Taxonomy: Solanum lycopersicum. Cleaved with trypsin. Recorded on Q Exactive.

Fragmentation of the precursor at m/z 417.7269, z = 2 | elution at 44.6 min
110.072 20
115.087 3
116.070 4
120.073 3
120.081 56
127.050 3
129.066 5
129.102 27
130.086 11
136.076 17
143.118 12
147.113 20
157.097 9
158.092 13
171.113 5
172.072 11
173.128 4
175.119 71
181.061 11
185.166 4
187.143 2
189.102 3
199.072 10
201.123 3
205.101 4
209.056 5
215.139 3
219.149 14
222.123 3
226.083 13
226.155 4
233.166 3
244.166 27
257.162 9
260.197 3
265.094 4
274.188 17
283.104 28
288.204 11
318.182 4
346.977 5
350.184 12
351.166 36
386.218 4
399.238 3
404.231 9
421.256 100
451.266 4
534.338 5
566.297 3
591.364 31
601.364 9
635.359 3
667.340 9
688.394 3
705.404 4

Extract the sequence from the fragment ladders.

Precursor: m/z 417.7269; charge: 2+; neutral mass: 833.439 Da.

We read the y series from the C-terminus, starting from water plus a proton (19.018):
y1 175.119: +156.101 = R
y2 274.188: +99.069 = V
y3 421.256: +147.068 = F
y4 534.338: +113.082 = L/I
y5 591.364: +57.026 = G
y6 705.404: +114.040 = N
Step from the final y ion to the whole peptide (MH+): 129.04 = E

We match the spectrum to ENGIFVR, calculated mass 833.440 Da. The masses do not tell L from I, so that choice is not read from the ladders.

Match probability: 99%
Peaks accounted for:
175.119 y1 +R
274.188 y2 +V
421.256 y3 +F
534.338 y4 +I
591.364 y5 +G
705.404 y6 +N
158.092 y1-NH3
257.162 y2-NH3
404.231 y3-NH3
226.083 b2-H2O
283.104 b3-H2O
143.118 internal GI-CO
171.113 internal GI
172.072 internal NG
318.182 internal GIF
120.081 immonium F